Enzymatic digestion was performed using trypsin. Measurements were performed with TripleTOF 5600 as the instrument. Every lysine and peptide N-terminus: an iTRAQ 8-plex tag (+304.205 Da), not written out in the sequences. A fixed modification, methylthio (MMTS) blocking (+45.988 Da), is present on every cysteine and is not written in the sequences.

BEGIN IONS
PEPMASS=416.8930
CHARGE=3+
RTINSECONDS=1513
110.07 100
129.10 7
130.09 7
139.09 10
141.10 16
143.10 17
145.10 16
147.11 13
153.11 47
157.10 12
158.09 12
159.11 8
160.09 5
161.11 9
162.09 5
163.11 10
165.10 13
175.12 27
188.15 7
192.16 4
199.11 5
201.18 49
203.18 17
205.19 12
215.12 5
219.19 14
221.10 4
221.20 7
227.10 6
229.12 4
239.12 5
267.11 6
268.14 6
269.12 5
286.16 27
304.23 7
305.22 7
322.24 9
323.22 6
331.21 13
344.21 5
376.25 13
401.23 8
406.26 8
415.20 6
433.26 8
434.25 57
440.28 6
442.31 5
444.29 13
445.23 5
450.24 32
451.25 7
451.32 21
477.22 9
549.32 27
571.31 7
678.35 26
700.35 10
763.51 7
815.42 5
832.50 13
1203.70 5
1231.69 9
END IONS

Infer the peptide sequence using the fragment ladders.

The precursor sits at m/z 416.8930 with charge 3+, so the neutral mass is 1247.657 Da.

The y series is read from the C-terminus and starts from water plus a proton (19.018):
y1 175.12: +156.10 = R
y3 450.24: +275.12 = perhaps F + Q (order unknown)
y4 549.32: +99.08 = V
y5 678.35: +129.03 = E
y6 815.42: +137.07 = H
How far from the last y ion to MH+? 433.24 = E with the terminal +304.21

Series: b; read from: N-terminus; start: a proton (1.007):
b1 434.25: +433.24 = E with the terminal +304.21
b2 571.31: +137.06 = H
b3 700.35: +129.04 = E

These singly charged ions give only part of the sequence: EHEV[275.12 Da]R.

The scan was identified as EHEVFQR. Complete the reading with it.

- FQ: calculated 275.127, observed 275.12
Its calculated mass is 1247.657 Da, and the precursor gives 1247.657.

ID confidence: fairly high, 95%
Identified fragments:
ion	m/z
y1	175.12
y3	450.24
y4	549.32
y5	678.35
y6	815.42
b1	434.25
b2	571.31
b2 2+	286.16
b3	700.35
a1	406.26
immonium H	110.07